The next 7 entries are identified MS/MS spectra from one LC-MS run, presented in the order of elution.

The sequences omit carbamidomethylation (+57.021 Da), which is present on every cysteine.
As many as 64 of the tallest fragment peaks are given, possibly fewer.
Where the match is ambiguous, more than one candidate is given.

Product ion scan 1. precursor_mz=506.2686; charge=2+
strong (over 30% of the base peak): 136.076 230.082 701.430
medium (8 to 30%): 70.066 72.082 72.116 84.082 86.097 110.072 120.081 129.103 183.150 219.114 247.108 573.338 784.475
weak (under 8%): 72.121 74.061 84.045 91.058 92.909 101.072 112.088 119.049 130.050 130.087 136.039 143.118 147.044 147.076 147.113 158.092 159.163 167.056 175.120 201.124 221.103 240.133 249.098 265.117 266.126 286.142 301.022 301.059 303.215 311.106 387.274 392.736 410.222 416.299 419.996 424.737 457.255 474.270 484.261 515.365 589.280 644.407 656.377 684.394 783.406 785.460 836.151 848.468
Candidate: YM[Oxidation]GEVLRK, probability 99%
Peaks accounted for: 72.082 immonium V | 84.045 immonium E-H2O | 84.082 immonium K-NH3 | 86.097 immonium L/I | 112.088 immonium R-NH3 | 129.103 y1-H2O | 130.087 y1-NH3 | 136.076 immonium Y | 147.113 y1 | 247.108 b2-CH4SO | 286.142 internal GEV | 303.215 y2 | 311.106 b2 | 392.736 y7-CH4SO++ | 416.299 y3 | 424.737 y7++ | 474.270 p-CH4SO++ | 515.365 y4 | 644.407 y5 | 701.430 y6 | 848.468 y7

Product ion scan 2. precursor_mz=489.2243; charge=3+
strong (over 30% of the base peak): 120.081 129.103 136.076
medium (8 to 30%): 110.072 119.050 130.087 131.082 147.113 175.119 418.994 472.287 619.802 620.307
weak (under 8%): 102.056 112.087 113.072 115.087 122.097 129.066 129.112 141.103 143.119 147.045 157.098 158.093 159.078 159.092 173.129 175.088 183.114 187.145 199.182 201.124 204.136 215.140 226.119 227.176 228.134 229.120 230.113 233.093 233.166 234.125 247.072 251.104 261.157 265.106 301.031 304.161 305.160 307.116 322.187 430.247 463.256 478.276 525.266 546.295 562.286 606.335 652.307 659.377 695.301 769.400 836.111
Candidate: YDM[Oxidation]DRYGAGVFR, probability 99%
Peaks accounted for: 112.087 immonium R-NH3 | 120.081 immonium F | 129.112 immonium R | 136.076 immonium Y | 158.093 y1-NH3 | 175.119 y1 | 228.134 internal AGV | 251.104 a2 | 305.160 y2-NH3 | 322.187 y2 | 463.256 y8++ | 478.276 y4 | 606.335 y6 | 769.400 y7

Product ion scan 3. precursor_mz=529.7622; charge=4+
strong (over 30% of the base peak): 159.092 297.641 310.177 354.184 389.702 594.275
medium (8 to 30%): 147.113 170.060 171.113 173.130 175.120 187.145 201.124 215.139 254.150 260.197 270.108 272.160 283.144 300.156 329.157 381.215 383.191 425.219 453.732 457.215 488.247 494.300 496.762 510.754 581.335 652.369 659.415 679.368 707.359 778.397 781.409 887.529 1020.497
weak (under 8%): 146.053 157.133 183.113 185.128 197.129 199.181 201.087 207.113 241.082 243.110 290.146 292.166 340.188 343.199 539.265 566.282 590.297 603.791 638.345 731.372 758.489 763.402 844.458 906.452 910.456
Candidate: RGDQHLAAGNWEEASLAYK, probability 99%
Peaks accounted for: 147.113 y1 | 157.133 internal LA-CO | 159.092 immonium W | 173.130 internal SL-CO | 183.113 internal SL-H2O | 185.128 internal LA | 201.087 internal EA | 201.124 internal SL | 243.110 internal AGN | 254.150 internal ASL-H2O | 272.160 internal ASL | 292.166 y2-H2O | 297.641 b5++ | 310.177 y2 | 329.157 b3 | 343.199 internal ASLA | 354.184 b6++ | 381.215 y3 | 389.702 b7++ | 425.219 b8++ | 453.732 b9++ | 457.215 b4 | 494.300 y4 | 510.754 b10++ | 566.282 a5 | 581.335 y5 | 594.275 b5 | 603.791 b11++ | 652.369 y6 | 679.368 a6 | 707.359 b6 | 763.402 y7-H2O | 778.397 b7 | 781.409 y7 | 906.452 b9 | 910.456 y8 | 1020.497 b10

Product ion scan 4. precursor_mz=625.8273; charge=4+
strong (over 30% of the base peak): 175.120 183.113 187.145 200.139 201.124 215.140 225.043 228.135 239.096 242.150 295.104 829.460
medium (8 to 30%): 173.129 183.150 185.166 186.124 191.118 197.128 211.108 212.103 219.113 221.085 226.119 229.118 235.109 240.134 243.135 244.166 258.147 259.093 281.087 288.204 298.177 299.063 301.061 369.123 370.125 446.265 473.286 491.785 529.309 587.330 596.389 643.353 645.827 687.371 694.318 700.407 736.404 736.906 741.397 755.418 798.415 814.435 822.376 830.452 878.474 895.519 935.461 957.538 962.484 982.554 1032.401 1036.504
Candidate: LNLEEM[Oxidation]KNNLEQAKELNAQVR, probability 90%
Peaks accounted for: 175.120 y1 | 200.139 a2 | 211.108 b2-NH3 | 228.135 b2 | 473.286 y4 | 587.330 y5 | 643.353 y11++ | 700.407 y6 | 829.460 y7 | 957.538 y8

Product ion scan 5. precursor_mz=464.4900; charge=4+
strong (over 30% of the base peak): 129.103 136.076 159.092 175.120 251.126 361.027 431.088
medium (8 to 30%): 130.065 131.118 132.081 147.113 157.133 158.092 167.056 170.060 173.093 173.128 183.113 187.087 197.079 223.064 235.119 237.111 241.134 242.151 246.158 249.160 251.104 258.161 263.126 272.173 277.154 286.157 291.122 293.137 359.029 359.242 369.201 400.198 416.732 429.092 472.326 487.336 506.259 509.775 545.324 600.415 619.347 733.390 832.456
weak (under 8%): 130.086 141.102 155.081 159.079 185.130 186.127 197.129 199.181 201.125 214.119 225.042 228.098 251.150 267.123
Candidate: YLDGTSSIWVNLHGHR, probability 99%
Peaks accounted for: 136.076 immonium Y | 158.092 y1-NH3 | 159.092 immonium W | 175.120 y1 | 249.160 a2 | 277.154 b2 | 369.201 y3 | 400.198 internal WVN | 416.732 y7++ | 506.259 y4 | 509.775 y8++ | 619.347 y5 | 733.390 y6 | 832.456 y7

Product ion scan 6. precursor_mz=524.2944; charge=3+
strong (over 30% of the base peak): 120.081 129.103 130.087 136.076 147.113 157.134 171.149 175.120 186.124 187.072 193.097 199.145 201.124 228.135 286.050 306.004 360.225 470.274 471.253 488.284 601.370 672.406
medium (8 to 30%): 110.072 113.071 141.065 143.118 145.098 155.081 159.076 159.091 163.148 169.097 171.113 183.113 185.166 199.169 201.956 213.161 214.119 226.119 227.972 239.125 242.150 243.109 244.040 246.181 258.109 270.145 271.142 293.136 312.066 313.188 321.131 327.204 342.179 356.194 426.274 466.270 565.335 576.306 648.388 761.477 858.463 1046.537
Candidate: VVLNVGMGEAIQNVK, probability 99%
Peaks accounted for: 129.103 y1-H2O | 130.087 y1-NH3 | 147.113 y1 | 171.149 a2 | 199.145 b2 | 246.181 y2 | 258.109 internal GEA | 271.142 internal NVG | 313.188 internal AIQ | 327.204 internal VLN | 342.179 internal QNV | 356.194 internal IQN | 360.225 y3 | 426.274 b4 | 470.274 y4-H2O | 471.253 y4-NH3 | 488.284 y4 | 565.335 b6-NH3 | 601.370 y5 | 672.406 y6 | 858.463 y8 | 1046.537 y10

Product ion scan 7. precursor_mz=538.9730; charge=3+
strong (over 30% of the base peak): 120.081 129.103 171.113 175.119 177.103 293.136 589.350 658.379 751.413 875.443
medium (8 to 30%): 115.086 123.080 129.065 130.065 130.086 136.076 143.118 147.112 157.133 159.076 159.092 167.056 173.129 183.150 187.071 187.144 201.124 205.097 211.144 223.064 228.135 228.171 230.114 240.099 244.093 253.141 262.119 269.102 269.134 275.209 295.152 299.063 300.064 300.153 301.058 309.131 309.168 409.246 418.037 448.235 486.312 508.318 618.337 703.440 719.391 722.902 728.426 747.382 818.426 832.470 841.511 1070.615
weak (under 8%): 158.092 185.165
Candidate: IGEGATDILRPFVAR, probability 90%
Peaks accounted for: 120.081 immonium F | 143.118 a2 | 158.092 y1-NH3 | 171.113 b2 | 175.119 y1 | 230.114 internal GAT | 244.093 internal GEG | 300.153 b3 | 486.312 y8++ | 589.350 y5 | 658.379 y12++ | 722.902 y13++ | 728.426 y6-NH3 | 751.413 y14++ | 841.511 y7-NH3

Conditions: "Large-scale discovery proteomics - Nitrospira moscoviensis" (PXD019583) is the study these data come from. Organism(s): Nitrospira moscoviensis. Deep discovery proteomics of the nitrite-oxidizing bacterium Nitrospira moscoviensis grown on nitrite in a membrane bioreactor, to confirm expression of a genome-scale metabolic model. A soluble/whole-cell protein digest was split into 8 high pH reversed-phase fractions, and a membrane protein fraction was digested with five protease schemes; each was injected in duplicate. Recorded for this sample: strain: M-1; genome: NZ_CP011801.1; material: cells; medium: NOB mineral salts medium with nitrite; setting: membrane bioreactor, steady state; extract: membrane protein fraction (DDM solubilised). Digestion: trypsin. Acquisition was done on Q Exactive.